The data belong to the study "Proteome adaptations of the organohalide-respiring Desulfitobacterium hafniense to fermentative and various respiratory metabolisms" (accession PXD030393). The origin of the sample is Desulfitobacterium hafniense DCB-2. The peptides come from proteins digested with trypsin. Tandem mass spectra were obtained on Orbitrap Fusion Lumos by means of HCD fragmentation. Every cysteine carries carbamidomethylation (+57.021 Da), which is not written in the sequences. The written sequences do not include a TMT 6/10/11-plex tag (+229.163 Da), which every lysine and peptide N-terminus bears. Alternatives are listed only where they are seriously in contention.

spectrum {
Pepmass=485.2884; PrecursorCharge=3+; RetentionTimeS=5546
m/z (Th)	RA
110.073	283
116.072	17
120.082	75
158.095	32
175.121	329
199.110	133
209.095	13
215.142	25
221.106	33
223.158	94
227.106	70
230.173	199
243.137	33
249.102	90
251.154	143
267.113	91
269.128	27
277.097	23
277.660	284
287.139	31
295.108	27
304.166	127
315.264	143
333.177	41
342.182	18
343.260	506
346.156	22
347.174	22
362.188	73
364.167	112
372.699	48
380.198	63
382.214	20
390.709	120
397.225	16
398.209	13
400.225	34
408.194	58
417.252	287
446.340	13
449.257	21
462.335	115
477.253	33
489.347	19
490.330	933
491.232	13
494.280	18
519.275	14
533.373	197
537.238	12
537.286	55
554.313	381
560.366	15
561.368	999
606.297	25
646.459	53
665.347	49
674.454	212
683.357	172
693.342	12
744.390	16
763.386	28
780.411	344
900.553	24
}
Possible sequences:
- LFALPEHLER, probability 99%
PTMs: only the fixed ones
Molecular formula: C65[13C]4H109N16[15N]O17
Calculated monoisotopic mass: 1452.8292 Da
Explained intensity: 94%
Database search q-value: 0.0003
Source protein: D-amino-acid transaminase (Dhaf_4429, B8FVN2)
Assignments:
110.073  H immonium
120.082  F immonium
158.095  y1-NH3
175.121  y1
199.110  internal-PE-CO
209.095  internal-PE-H2O
215.142  internal-LE-CO
223.158  internal-HL-CO
227.106  internal-PE
230.173  intact tag
243.137  internal-LE
249.102  internal-EH-H2O
251.154  internal-HL
267.113  internal-EH
277.660  y4++
287.139  y2-NH3
304.166  y2
315.264  a1
333.177  y5-H2O++
342.182  y5++
343.260  b1
346.156  internal-PEH-H2O
362.188  internal-EHL-H2O
364.167  internal-PEH
380.198  internal-EHL
390.709  y6++
400.225  y3-NH3
417.252  y3
462.335  a2
477.253  internal-LPEH
490.330  b2
533.373  a3
537.286  y4-NH3
554.313  y4
561.368  b3
606.297  internal-PEHLE
646.459  a4
665.347  y5-H2O
674.454  b4
683.357  y5
763.386  y6-NH3
780.411  y6
900.553  b6